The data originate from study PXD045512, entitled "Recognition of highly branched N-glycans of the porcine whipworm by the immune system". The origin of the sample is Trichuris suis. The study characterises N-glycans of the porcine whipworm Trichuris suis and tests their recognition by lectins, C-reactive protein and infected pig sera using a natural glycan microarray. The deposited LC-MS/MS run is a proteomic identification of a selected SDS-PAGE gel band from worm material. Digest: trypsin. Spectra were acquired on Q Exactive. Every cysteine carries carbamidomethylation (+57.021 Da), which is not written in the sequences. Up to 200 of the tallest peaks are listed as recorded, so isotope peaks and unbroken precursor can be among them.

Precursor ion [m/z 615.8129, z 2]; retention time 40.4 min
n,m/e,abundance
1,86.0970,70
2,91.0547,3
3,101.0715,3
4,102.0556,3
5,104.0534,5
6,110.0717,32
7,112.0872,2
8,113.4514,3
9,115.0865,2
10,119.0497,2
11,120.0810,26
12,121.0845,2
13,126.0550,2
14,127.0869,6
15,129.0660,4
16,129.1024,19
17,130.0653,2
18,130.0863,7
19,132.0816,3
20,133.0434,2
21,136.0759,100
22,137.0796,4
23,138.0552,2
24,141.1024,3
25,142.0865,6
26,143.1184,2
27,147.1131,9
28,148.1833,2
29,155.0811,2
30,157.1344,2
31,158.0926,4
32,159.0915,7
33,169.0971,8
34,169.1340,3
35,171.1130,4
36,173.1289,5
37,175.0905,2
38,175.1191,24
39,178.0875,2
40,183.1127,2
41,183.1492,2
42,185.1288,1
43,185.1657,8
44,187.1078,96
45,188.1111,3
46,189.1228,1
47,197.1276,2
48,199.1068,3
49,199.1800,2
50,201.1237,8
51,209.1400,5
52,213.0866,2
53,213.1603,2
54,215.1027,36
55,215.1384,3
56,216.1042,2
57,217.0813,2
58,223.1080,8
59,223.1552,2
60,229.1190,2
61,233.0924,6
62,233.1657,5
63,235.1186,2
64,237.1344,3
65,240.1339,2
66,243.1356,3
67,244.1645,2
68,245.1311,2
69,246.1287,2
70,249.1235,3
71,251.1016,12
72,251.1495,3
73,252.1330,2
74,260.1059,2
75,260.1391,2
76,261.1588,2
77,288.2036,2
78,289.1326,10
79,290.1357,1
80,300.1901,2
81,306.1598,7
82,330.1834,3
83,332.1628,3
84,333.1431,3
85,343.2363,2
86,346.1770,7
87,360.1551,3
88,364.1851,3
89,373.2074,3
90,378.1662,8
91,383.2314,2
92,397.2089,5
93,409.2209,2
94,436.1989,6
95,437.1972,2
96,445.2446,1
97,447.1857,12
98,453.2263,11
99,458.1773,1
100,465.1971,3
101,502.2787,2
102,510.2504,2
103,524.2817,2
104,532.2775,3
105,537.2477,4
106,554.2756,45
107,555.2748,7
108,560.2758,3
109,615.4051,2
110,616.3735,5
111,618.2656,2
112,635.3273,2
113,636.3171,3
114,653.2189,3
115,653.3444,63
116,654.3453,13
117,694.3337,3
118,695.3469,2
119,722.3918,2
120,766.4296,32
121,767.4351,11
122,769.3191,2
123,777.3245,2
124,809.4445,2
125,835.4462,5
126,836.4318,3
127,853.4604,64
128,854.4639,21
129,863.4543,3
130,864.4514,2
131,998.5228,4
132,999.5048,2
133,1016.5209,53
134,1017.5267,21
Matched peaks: 175.1191 [y1] | 306.1598 [y2] | 453.2263 [y3] | 554.2756 [y4] | 653.3444 [y5] | 766.4296 [y6] | 853.4604 [y7] | 1016.5209 [y8] | 215.1027 [b2] | 378.1662 [b3] | 465.1971 [b4] | 158.0926 [y1-NH3] | 289.1326 [y2-NH3] | 436.1989 [y3-NH3] | 537.2477 [y4-NH3] | 635.3273 [y5-H2O] | 636.3171 [y5-NH3] | 835.4462 [y7-H2O] | 836.4318 [y7-NH3] | 999.5048 [y8-NH3] | 360.1551 [b3-H2O] | 447.1857 [b4-H2O] | 560.2758 [b5-H2O] | 187.1078 [a2] | 173.1289 [int(SL-CO)] | 183.1127 [int(SL-H2O)] | 185.1657 [int(LV-CO)] | 201.1237 [int(SL)] | 213.1603 [int(LV)] | 223.1080 [int(YS-CO)] | 233.0924 [int(YS-H2O)] | 249.1235 [int(TF)] | 251.1016 [int(YS)] | 300.1901 [int(SLV)] | 346.1770 [int(YSL-H2O)] | 364.1851 [int(YSL)] | 86.0970 [imm L/I] | 104.0534 [imm M] | 112.0872 [imm R-NH3] | 120.0810 [imm F] | 136.0759 [imm Y] | 121.0845 [imm F 13C] | 137.0796 [imm Y 13C] | 188.1111 [a2 13C] | 216.1042 [b2 13C] | 290.1357 [y2-NH3 13C] | 555.2748 [y4 13C] | 654.3453 [y5 13C] | 767.4351 [y6 13C] | 854.4639 [y7 13C] | 1017.5267 [y8 13C]
Proposed peptide: DVYSLVTFMR
Posterior probability: 99%
Other contenders: n/a
PTMs: none; Elemental formula: C56H87N13O16S; Error: -0.2 ppm; Bond coverage: 8 of 9; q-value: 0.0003; Protein's organism: Trichuris suis; Precursor neutral mass: 1229.611 Da